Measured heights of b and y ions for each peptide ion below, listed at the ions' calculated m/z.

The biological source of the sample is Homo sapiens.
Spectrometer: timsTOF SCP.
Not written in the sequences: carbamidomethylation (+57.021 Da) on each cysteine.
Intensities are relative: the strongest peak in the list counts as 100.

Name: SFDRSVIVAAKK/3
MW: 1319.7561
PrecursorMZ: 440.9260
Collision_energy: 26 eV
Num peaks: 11
258.679 100 y5²⁺
275.208 45 y2
346.245 29 y3
417.282 74 y4
486.322 35 y9²⁺
506.236 86 b4
516.350 9 y5
593.268 52 b5
629.434 32 y6
692.336 85 b6
805.420 46 b7

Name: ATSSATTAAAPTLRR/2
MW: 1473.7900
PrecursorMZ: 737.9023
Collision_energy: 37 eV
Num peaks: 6
444.304 100 y3
519.241 30 b6
642.405 82 y5
784.479 31 y7
833.400 74 b10
1302.712 26 y13

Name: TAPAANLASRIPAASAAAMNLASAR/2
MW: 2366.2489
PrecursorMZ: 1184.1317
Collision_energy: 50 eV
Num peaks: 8
404.225 72 y4
517.309 100 y5
526.262 47 b6
631.352 26 y6
762.393 36 y7
904.467 46 y9
975.504 60 y10
1066.600 19 b11

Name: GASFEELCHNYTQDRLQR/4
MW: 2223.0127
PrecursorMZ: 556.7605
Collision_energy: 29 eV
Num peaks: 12
286.685 50 y4²⁺
303.178 23 y2
408.228 47 y6²⁺
416.262 78 y3
540.283 74 y8²⁺
572.363 82 y4
597.305 75 y9²⁺
665.834 100 y10²⁺
745.849 88 y11²⁺
802.392 69 y12²⁺
866.913 63 y13²⁺
931.434 71 y14²⁺